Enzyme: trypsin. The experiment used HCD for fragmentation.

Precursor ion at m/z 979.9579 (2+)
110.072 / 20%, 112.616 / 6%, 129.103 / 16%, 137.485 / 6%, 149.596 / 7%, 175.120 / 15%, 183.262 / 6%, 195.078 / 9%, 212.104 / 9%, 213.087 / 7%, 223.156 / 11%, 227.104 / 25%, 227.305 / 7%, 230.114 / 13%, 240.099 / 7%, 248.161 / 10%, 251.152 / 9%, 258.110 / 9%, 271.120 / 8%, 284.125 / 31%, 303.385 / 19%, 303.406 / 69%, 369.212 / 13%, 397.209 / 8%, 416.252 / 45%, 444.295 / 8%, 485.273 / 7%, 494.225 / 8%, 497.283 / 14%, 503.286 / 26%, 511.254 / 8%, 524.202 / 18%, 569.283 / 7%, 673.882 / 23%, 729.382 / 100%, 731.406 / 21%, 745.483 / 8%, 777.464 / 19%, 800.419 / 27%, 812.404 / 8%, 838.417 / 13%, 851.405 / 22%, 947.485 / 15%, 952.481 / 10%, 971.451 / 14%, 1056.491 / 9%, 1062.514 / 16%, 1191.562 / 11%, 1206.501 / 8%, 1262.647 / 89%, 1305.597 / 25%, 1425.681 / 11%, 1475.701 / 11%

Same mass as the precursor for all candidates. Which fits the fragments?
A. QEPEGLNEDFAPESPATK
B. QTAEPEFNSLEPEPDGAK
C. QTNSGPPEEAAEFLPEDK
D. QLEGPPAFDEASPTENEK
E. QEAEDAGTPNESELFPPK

A, i.e. QEPEGLNEDFAPESPATK. Matches (b and y ions) = 12 for A, 1 for B, 1 for C, 0 for D and 2 for E.

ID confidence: very strong
Assigned peaks: y2 +TK = 248.16; y4 +PA = 416.25; y5 +S = 503.29; y7 +PE = 729.38; y8 +A = 800.42; y9 +F = 947.49; y10 +D = 1062.51; y11 +E = 1191.56; y12 +N = 1305.60; y14 +GL = 1475.70; y16(2+) +PE = 851.41; b2 +QE = 258.11; y1-18 = 129.10; y5-18 = 485.27; b2-18 = 240.10; b5-17 = 524.20; a2 = 230.11; parent-17(2+) = 971.45; internal PEG = 284.13; internal PEGL = 397.21; internal PEGLN = 511.25